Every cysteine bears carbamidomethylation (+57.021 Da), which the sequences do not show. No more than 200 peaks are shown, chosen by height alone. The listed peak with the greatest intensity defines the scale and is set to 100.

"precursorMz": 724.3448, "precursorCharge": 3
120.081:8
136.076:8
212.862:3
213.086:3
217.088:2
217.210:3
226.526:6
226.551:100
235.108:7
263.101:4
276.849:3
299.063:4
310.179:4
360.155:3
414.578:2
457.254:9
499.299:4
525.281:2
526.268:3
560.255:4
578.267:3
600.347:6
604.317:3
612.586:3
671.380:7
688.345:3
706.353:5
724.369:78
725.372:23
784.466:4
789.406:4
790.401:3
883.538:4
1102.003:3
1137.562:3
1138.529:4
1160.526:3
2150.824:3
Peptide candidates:
#1 DFGEPDFIIYNAGQFPANR - probable, 90%
Modified residues: none
Intensity explained: 13%
Cleavages seen: 5 of 18
Explained peaks:
imm. F	120.081
imm. Y	136.076
a_2+	235.108
b_2+	263.101
y_4+	457.254
y_5+	604.317
y_7+	789.406
y_10+	1137.562

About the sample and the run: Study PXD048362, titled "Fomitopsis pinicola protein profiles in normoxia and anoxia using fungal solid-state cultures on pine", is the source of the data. Origin (species): Fomitopsis pinicola. Digestion of the proteins employed trypsin. What were the spectra measured on? Orbitrap Exploris 480.